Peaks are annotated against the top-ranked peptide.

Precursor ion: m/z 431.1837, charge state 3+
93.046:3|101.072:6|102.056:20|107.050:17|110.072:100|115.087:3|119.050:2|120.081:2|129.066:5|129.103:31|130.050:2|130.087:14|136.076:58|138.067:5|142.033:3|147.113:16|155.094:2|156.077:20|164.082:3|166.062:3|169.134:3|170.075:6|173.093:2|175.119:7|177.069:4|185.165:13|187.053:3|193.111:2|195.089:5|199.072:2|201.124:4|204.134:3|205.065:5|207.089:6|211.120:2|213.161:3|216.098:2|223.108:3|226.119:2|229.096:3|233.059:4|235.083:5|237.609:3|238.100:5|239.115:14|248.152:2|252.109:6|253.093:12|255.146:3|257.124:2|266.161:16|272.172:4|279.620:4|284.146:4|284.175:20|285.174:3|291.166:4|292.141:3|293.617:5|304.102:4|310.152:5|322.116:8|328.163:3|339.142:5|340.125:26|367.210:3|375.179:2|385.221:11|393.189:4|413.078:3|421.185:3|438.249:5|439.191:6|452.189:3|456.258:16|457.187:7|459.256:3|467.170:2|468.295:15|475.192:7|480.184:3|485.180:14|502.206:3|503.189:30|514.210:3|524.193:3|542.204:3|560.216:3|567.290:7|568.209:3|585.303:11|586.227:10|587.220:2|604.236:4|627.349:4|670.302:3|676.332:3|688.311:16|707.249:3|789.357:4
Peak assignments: 147.11 y1 | 284.18 y2 | 385.22 y3 | 193.11 y3^2+ | 456.26 y4 | 585.30 y5 | 688.31 y6 | 789.36 y7 | 253.09 b2 | 340.13 b3 | 503.19 b4 | 604.24 b5 | 707.25 b6 | 129.10 y1-H2O | 130.09 y1-NH3 | 266.16 y2-H2O | 367.21 y3-H2O | 438.25 y4-H2O | 567.29 y5-H2O | 284.15 y5-H2O^2+ | 670.30 y6-H2O | 235.08 b2-H2O | 322.12 b3-H2O | 485.18 b4-H2O | 586.23 b5-H2O | 293.62 b5-H2O^2+ | 475.19 a4 | 173.09 internal-AT | 177.07 internal-TC-CO | 187.05 internal-TC-H2O | 205.07 internal-TC | 211.12 internal-TH-CO | 233.06 internal-CE | 239.12 internal-TH | 292.14 internal-ATH-H2O | 304.10 internal-CEA | 310.15 internal-ATH | 439.19 internal-EATH | 102.06 immonium E | 110.07 immonium H | 136.08 immonium Y | 285.17 y2 iso1 | 587.22 b5-H2O iso1
Interpretation: HN[Deamidated]SYTCEATHK (very strong)
Modifications: deamidation on N2
Elemental formula: C53H78N16O20S
Calculated mass: 1290.5299 Da
Error: -0.5 ppm
Observed mass: 1290.529 Da

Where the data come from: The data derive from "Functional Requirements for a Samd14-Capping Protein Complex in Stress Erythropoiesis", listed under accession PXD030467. The sample: organism: Mus musculus; material: G1E-ΔEnh cells, anti-HA pulldown. Mass spectrometer: Q Exactive.